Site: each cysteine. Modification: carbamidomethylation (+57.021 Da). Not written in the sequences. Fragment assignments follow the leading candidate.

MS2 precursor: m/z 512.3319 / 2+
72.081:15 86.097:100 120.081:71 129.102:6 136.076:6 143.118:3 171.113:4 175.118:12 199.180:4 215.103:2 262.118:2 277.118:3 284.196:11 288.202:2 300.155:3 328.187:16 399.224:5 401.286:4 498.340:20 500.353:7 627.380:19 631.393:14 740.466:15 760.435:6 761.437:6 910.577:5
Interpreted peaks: 175.118 (y1 +R), 288.202 (y2 +L), 401.286 (y3 +L), 498.340 (y4 +P), 627.380 (y5 +E), 740.466 (y6 +I), 910.577 (y8 +GL), 171.113 (b2 +LG), 284.196 (b3 +L), 143.118 (a2), 86.097 (imm. L/I)
Proposed sequence: LGLIEPLLR (confident)
Formula: C48H86N12O12
Theoretical neutral mass: 1022.6488 Da
Cleavages seen: 8 of 8
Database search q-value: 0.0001
Protein: DEAD-box ATP-dependent RNA helicase RhpA (rhlE-I, Q88DQ7)
Measured neutral mass: 1022.649 Da

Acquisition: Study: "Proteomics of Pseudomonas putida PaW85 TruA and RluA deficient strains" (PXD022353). The material is from Pseudomonas putida KT2440. The sample: strain: PaW85 (KT2440 isogenic); material: whole cells; genotype: truA deletion; medium: M9 glucose + casamino acids; time: mid-log phase. The protein sample was treated with trypsin for digestion. The experiment used LTQ Orbitrap XL as its mass spectrometer.